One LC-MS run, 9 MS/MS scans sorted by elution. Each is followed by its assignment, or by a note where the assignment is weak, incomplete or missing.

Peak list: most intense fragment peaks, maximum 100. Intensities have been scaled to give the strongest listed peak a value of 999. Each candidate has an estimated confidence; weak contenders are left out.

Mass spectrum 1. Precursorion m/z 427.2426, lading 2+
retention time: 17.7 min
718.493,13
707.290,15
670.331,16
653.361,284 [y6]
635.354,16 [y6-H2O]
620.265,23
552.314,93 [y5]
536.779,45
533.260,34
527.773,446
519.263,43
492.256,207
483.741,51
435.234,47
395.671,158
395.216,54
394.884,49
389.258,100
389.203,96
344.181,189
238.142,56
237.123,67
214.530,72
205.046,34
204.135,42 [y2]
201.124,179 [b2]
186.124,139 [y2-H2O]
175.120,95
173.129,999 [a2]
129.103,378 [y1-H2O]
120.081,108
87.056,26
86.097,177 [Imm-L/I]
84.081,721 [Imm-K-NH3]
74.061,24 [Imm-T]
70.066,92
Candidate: SITYGKGK, probability 98%
Molecular formula: C38H64N10O12
Taxon: Mus musculus

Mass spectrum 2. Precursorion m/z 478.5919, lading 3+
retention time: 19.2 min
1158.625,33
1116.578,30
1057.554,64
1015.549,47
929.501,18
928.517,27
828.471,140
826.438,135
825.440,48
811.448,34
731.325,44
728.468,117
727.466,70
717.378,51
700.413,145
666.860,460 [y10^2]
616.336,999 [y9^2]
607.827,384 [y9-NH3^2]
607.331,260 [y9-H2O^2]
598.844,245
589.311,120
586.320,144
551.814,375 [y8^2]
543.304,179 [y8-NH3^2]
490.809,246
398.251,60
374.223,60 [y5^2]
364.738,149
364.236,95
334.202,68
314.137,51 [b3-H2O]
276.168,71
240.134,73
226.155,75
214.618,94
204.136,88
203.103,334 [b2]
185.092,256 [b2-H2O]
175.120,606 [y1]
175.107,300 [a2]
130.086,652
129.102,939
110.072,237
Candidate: TTEQQVRPYRR, probability 99%
Molecular formula: C60H100N22O19
Taxon: Mus musculus

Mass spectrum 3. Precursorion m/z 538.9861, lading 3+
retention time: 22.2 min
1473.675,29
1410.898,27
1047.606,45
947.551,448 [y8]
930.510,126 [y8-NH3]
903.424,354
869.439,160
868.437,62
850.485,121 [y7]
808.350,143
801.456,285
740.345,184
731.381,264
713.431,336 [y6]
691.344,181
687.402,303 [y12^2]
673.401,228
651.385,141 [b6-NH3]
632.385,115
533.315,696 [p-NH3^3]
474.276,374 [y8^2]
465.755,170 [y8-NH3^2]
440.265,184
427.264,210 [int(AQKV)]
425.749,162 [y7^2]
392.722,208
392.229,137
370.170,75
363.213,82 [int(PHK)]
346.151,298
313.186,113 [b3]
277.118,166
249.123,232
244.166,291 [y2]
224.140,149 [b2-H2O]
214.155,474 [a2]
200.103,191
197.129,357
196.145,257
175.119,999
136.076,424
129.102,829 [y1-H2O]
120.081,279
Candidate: QLAQKVPHKLNNPK, probability 90%
Molecular formula: C72H123N23O19
Taxon: Mus musculus

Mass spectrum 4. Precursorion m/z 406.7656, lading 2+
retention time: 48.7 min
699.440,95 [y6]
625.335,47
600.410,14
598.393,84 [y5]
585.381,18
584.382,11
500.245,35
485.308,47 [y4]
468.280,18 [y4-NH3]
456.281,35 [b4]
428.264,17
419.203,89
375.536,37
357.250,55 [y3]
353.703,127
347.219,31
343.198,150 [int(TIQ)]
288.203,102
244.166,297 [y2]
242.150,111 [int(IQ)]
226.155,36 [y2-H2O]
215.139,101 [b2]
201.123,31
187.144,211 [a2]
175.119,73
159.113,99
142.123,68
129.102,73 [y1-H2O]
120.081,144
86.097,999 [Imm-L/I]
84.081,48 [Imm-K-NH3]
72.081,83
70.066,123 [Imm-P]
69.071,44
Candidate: ITIQIPK, probability 99%
Molecular formula: C38H69N9O10
Taxon: Mus musculus

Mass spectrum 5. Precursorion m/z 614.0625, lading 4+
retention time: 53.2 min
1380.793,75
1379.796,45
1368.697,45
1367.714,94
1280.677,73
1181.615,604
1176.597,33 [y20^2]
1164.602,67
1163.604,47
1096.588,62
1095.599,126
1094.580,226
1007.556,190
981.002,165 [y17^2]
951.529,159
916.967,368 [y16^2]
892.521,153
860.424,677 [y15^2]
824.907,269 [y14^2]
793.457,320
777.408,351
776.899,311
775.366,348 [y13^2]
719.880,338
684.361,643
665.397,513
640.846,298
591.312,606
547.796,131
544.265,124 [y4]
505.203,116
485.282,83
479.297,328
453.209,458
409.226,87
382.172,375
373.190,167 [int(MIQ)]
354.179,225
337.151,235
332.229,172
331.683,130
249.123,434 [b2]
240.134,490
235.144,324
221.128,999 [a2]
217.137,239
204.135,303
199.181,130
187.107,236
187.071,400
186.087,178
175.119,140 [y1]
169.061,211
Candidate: TFMIQIAVLANHQNGRDTHMR, probability 90%
Molecular formula: C104H169N35O30S2
Taxon: Mus musculus
Further peaks fit a co-eluting peptide: EGVNASVSSDVQSVFKGK (3+, m/z 613.31): b2 187.071, y2 204.135, y3 332.229, y4 479.297, y6 665.397, y7 793.457, y8 892.521, y9 1007.556, y10 1094.580, y11 1181.615, y12 1280.677, y13 1367.714

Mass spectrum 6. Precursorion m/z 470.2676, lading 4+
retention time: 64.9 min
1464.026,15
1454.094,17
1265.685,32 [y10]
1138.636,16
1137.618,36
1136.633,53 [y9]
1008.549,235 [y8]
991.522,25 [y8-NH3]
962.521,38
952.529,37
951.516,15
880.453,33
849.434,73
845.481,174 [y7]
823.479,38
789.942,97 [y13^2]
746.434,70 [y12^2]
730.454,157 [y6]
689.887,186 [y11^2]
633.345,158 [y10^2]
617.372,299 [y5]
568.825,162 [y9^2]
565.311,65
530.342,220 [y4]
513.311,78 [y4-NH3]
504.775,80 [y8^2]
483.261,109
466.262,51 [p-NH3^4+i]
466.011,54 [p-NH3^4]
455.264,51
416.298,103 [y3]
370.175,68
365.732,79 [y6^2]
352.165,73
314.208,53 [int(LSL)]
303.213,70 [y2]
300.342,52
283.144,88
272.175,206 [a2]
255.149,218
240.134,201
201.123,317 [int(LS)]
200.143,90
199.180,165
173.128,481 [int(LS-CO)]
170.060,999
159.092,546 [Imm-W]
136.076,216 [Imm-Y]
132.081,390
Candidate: WLSLIEKYDLSNLRK, probability 99%
Molecular formula: C87H140N22O24
Taxon: Mus musculus

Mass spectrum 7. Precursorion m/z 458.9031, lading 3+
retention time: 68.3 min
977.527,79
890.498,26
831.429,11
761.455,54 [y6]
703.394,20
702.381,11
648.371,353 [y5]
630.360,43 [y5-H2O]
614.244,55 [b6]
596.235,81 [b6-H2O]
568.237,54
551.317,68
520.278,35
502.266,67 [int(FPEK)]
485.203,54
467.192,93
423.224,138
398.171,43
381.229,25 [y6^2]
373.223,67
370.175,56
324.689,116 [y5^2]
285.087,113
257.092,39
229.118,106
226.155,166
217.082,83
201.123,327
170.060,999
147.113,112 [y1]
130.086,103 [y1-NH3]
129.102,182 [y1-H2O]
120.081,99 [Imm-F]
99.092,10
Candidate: EASPDNLFPEKK, probability 80%; else EASPDNLPFEKK, probability 5%
The peaks leave doubt about the order of one residue pair.

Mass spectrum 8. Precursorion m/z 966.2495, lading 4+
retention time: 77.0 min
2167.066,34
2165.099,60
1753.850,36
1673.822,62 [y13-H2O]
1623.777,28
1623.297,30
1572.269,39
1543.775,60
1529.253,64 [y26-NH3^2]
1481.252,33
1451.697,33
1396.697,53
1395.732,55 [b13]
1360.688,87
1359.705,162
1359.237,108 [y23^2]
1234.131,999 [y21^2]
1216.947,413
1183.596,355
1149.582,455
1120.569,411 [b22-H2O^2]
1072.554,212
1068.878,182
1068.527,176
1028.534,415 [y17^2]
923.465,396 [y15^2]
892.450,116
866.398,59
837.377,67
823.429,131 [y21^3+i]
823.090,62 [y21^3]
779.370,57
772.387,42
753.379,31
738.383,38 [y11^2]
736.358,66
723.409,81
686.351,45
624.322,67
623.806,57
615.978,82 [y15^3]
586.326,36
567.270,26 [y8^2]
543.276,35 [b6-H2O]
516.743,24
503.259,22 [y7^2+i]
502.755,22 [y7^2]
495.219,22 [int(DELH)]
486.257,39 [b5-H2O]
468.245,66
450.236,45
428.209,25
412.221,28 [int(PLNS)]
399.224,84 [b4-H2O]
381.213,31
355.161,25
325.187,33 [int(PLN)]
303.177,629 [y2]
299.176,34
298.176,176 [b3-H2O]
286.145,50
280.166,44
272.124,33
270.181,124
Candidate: LTTTSGVQDELHLPLNSPLPGSELTKEPFRWDQR, probability 60%

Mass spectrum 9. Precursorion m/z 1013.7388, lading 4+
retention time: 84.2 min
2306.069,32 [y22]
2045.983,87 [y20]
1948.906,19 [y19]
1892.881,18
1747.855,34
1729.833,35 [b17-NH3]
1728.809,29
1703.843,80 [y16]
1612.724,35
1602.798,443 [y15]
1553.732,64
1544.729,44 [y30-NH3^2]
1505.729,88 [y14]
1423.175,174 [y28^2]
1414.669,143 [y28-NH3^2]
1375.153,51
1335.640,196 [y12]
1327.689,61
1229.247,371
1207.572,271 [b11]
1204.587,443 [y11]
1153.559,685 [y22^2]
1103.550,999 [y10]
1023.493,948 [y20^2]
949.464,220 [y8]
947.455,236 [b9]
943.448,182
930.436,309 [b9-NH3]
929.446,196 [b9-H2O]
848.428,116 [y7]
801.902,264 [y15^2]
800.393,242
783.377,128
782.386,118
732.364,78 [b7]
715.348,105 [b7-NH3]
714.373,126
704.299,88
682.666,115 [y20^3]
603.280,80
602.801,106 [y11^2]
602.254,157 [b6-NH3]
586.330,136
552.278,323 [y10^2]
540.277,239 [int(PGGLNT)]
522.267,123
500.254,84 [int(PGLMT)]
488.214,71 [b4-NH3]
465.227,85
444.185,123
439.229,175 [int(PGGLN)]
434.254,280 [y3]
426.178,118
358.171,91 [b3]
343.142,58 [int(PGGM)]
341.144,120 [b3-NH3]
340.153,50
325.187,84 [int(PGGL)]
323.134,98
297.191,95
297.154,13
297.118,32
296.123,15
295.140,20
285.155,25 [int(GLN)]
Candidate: QTQFGGLNTPYPGGLNTPYPGGMTPGLMTPGTGELDMRK, probability 90%
Molecular formula: C177H275N47O56S3
Taxon: Mus musculus

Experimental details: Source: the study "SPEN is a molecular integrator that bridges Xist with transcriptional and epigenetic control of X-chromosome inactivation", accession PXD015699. The sample was sourced from Mus musculus. Digestion enzyme: trypsin. The fragmentation method was HCD, and the measurements were made on Q Exactive HF-X.